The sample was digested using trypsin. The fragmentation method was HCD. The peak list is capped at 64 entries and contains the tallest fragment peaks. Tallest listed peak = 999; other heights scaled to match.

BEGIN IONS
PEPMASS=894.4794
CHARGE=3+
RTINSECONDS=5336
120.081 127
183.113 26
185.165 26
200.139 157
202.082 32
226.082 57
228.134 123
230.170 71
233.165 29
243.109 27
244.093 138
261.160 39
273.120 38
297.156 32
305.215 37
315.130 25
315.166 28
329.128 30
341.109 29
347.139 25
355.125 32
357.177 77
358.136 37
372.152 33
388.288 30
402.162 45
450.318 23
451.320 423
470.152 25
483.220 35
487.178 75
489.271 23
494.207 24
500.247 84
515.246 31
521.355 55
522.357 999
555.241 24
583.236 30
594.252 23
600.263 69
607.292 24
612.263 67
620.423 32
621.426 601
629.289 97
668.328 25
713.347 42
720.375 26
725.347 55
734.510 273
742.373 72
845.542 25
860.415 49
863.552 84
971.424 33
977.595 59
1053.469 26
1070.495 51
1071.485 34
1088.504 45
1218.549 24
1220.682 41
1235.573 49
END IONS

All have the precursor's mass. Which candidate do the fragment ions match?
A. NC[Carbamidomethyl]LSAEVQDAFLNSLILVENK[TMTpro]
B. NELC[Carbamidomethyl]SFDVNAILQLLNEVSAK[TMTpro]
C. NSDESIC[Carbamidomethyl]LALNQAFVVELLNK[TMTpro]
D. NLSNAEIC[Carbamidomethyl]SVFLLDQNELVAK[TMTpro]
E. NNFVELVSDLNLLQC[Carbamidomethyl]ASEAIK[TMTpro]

D, i.e. NLSNAEIC[Carbamidomethyl]SVFLLDQNELVAK[TMTpro]. Looking at matched b and y ions, we get 1 for A, 4 for B, 2 for C, 14 for D and 1 for E.

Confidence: 0.99
Marked peaks: 451.320: y1, 522.357: y2, 621.426: y3, 734.510: y4, 863.552: y5, 977.595: y6, 1220.682: y8, 228.134: b2, 315.166: b3, 500.247: b5, 629.289: b6, 742.373: b7, 1088.504: b10, 1235.573: b11, 845.542: y5-18, 297.156: b3-18, 483.220: b5-17, 612.263: b6-17, 725.347: b7-17, 971.424: b9-18, 1070.495: b10-18, 1071.485: b10-17, 1218.549: b11-17, 200.139: a2, 202.082: int. SN, 233.165: int. FL-28, 243.109: int. QN, 244.093: int. DQ, 261.160: int. FL, 273.120: int. SNA, 315.130: int. NAE, 329.128: int. C[Carbamidomethyl]SV-18, 347.139: int. C[Carbamidomethyl]SV, 357.177: int. LDQ, 358.136: int. DQN, 372.152: int. QNE, 402.162: int. SNAE, 487.178: int. DQNE, 489.271: int. FLLD, 494.207: int. C[Carbamidomethyl]SVF, 120.081: Imm-F, 305.215: cleaved tag